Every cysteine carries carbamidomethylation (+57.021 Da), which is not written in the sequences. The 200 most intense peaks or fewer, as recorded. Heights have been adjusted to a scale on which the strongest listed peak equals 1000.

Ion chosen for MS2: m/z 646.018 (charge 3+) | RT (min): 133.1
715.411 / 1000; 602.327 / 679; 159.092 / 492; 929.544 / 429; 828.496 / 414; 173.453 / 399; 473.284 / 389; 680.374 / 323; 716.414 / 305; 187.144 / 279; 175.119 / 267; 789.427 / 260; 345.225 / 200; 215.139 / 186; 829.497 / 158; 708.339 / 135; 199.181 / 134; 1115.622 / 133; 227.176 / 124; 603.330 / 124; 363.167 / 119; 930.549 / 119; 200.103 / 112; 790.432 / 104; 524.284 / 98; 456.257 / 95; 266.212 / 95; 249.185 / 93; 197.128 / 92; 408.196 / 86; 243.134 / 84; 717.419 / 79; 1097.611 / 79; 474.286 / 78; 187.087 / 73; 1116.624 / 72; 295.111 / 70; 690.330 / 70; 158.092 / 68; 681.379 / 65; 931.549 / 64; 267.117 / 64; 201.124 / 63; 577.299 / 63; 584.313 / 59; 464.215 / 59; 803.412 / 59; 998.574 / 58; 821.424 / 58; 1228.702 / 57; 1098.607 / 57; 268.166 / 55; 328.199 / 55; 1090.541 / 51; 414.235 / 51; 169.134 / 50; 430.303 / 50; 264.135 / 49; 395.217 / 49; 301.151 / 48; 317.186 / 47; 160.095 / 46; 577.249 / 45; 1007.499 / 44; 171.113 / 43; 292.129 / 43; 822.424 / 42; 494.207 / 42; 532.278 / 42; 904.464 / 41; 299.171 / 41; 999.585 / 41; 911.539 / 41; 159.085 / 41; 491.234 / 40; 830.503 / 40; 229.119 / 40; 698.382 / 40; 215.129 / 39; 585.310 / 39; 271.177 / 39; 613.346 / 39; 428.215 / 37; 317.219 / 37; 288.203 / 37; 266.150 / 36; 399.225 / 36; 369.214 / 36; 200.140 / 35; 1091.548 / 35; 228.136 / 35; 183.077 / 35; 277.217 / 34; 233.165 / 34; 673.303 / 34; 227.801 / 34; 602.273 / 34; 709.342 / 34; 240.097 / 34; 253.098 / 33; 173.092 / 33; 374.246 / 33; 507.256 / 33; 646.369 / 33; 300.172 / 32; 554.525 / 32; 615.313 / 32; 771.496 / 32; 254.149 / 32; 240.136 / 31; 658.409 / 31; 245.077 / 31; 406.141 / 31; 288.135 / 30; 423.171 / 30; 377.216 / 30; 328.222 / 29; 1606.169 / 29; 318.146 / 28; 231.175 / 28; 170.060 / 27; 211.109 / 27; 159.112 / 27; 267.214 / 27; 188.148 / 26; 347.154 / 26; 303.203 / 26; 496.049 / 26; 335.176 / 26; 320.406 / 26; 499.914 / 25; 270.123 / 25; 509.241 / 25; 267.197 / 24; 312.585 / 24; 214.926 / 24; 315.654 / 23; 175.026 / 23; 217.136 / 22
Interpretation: LTAQYMLWTILEQGLR
Match probability: 99%
Molecular formula: C89H142N22O24S
Calculated mass: 1935.0288 Da
Matched intensity: 72%
Measured neutral mass: 1935.032 Da
Order taken from the database: L1-T2, A3-Q4
Fragment matches:
175.119 → y1+
288.203 → y2+
345.225 → y3+
473.284 → y4+
602.327 → y5+
715.411 → y6+
828.496 → y7+
929.544 → y8+
1115.622 → y9+
1228.702 → y10+
680.374 → y11++
215.139 → b2+
414.235 → b4+
577.299 → b5+
708.339 → b6+
821.424 → b7+
1007.499 → b8+
158.092 → y1-NH3+
271.177 → y2-NH3+
328.199 → y3-NH3+
456.257 → y4-NH3+
584.313 → y5-H2O+
698.382 → y6-NH3+
911.539 → y8-H2O+
1097.611 → y9-H2O+
197.128 → b2-H2O+
268.166 → b3-H2O+
690.330 → b6-H2O+
803.412 → b7-H2O+
1090.541 → b9-H2O+
187.144 → a2+
171.113 → internal-GL
173.092 → internal-TA
199.181 → internal-IL-CO
200.103 → internal-AQ
227.176 → internal-IL
243.134 → internal-LE
264.135 → internal-QY-CO
267.117 → internal-YM-CO
270.123 → internal-WT-H2O
288.135 → internal-WT
292.129 → internal-QY
295.111 → internal-YM
299.171 → internal-QGL
300.172 → internal-LW
301.151 → internal-TAQ
328.222 → internal-TIL
363.167 → internal-AQY
408.196 → internal-YML
423.171 → internal-QYM
428.215 → internal-LEQG
464.215 → internal-TAQY
494.207 → internal-AQYM
159.092 → imm W
160.095 → imm W isotope
188.148 → a2+ isotope
474.286 → y4+ isotope
603.330 → y5+ isotope
709.342 → b6+ isotope
716.414 → y6+ isotope
717.419 → y6+ 2nd isotope
822.424 → b7+ isotope
829.497 → y7+ isotope
830.503 → y7+ 2nd isotope
930.549 → y8+ isotope
931.549 → y8+ 2nd isotope
1091.548 → b9-H2O+ isotope
1098.607 → y9-H2O+ isotope
1116.624 → y9+ isotope

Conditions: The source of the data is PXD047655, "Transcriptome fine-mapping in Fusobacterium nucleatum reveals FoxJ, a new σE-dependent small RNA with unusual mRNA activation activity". In terms of species, the sample is from Fusobacterium nucleatum subsp. nucleatum ATCC 23726. The peptides result from digestion with trypsin. Acquisition details: instrument Orbitrap Fusion, fragmentation HCD.